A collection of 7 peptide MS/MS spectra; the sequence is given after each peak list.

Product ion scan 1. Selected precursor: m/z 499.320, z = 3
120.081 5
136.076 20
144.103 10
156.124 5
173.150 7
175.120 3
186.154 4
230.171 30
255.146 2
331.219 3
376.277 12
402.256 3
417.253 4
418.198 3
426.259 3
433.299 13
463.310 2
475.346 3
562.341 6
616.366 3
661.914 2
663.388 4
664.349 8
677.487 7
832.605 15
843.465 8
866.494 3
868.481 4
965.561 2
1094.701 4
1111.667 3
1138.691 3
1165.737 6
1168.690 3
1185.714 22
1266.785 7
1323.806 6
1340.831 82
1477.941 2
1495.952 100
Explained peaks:
mz,ion
120.081,imm. F
230.171,cleaved tag
331.219,b1+
376.277,y1+
402.256,b2+
475.346,y2+
664.349,b4+
832.605,y3+
1094.701,y5+
1165.737,y6+
1495.952,prec+
Candidate sequences:
1. (+229.16)-TAFDK(+229.16)VK(+229.16) (confidence 90%)

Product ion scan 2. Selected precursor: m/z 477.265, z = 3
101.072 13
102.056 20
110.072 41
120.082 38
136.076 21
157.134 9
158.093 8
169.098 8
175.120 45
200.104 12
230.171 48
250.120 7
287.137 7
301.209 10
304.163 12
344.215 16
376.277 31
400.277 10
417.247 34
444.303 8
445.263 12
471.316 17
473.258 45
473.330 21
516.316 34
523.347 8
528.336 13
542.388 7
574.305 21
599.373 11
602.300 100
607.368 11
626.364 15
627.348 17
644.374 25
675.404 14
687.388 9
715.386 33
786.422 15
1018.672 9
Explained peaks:
mz,ion
101.072,imm. Q
102.056,imm. E
158.093,y1-NH3+
175.120,y1+
200.104,AQ internal
230.171,cleaved tag
287.137,y2-NH3+
304.163,y2+
344.215,b1+
417.247,y3+
445.263,a2+
473.258,b2+
516.316,y4+
574.305,a3+
602.300,b3+
626.364,y5-H2O+
627.348,y5-NH3+
644.374,y5+
687.388,a4+
715.386,b4+
786.422,b5+
Candidate sequences:
1. (+229.16)-NEELAQVLER (confidence 99%)

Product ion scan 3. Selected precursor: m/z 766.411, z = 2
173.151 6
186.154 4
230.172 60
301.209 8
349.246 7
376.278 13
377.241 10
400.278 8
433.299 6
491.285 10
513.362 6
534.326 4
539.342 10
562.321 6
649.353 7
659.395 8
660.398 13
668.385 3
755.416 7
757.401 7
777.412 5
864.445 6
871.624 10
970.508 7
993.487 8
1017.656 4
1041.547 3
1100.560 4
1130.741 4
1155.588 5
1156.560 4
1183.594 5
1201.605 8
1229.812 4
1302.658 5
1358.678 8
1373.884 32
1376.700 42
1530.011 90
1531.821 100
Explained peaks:
mz,ion
230.172,cleaved tag
349.246,a1+
376.278,y1+
377.241,b1+
491.285,b2+
534.326,a3+
539.342,y2+
562.321,b3+
649.353,b4+
668.385,y3+
755.416,y4+
777.412,b5+
864.445,b6+
970.508,y6+
993.487,b7+
1041.547,y7+
1155.588,y8+
1156.560,b8+
1531.821,prec+
Candidate sequences:
1. (+229.16)-FNASQSEYK(+229.16) (confidence 99%)

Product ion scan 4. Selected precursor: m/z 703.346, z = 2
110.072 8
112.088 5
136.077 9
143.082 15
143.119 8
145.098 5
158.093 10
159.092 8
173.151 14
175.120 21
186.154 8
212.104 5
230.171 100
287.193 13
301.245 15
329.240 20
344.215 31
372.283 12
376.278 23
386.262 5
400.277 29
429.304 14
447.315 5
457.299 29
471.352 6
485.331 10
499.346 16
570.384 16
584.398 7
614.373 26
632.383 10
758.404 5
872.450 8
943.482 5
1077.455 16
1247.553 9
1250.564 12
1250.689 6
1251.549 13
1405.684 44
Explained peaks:
mz,ion
112.088,imm. R-NH3
158.093,y1-NH3+
159.092,imm. W
175.120,y1+
230.171,cleaved tag
301.245,a1+
329.240,b1+
758.404,b4+
872.450,b5+
943.482,b6+
1077.455,y9+
1405.684,prec+
Candidate sequences:
1. (+229.16)-VWNENAC(+57.02)GAR (confidence 99%)

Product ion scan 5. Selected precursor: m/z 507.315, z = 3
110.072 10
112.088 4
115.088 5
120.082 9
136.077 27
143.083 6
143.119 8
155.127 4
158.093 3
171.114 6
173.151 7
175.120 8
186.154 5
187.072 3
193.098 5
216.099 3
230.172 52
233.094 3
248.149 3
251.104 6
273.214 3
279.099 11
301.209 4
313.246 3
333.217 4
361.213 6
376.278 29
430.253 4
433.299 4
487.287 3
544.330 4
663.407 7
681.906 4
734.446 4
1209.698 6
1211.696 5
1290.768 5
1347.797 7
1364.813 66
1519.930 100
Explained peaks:
mz,ion
230.172,cleaved tag
273.214,a1+
301.209,b1+
376.278,y1+
430.253,b2+
1519.930,prec+
Candidate sequences:
1. (+229.16)-AEVEK(+229.16)EK(+229.16) (confidence 90%)

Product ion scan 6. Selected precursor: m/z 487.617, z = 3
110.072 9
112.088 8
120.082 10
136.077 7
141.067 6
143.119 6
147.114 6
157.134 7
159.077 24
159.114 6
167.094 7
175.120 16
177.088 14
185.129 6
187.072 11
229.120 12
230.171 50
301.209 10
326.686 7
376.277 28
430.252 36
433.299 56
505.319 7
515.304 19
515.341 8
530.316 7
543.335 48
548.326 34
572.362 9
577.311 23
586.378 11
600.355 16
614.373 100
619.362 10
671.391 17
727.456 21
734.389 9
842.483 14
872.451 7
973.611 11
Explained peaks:
mz,ion
157.134,LA-CO internal
159.077,DA-CO internal
185.129,LA internal
187.072,DA internal
229.120,LD internal
230.171,cleaved tag
301.209,b1+
376.277,y1+
430.252,b2+
433.299,y2+
515.341,a3+
530.316,y3-H2O+
543.335,b3+
548.326,y3+
586.378,a4+
614.373,b4+
619.362,y4+
727.456,b5+
734.389,y5+
842.483,b6+
Candidate sequences:
1. (+229.16)-AELALDADGK(+229.16) (confidence 99%)

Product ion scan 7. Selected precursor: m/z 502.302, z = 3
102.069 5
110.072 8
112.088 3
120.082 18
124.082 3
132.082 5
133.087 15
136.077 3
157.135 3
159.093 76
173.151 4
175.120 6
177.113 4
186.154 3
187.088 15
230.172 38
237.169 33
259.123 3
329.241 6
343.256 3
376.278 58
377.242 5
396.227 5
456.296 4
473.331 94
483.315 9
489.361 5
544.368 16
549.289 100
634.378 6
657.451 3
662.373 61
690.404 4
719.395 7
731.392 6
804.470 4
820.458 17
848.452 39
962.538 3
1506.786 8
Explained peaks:
mz,ion
120.082,imm. F
159.093,imm. W
230.172,cleaved tag
237.169,y2++
376.278,y1+
377.242,b1+
473.331,y2+
544.368,y3+
549.289,b3+
634.378,a4+
657.451,y4+
662.373,b4+
820.458,a5+
848.452,b5+
Candidate sequences:
1. (+229.16)-FGDIWLAPK(+229.16) (confidence 99%)

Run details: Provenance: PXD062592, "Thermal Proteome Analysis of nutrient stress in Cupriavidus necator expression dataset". Material from Cupriavidus necator H16 was analysed. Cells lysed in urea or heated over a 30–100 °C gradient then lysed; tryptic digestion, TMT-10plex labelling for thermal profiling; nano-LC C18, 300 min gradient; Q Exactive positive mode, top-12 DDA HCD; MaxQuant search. For digestion, trypsin was used. MS instrument: Q Exactive. The peak lists were processed by MaxQuant, which moves fragments of known charge to their 1+ m/z.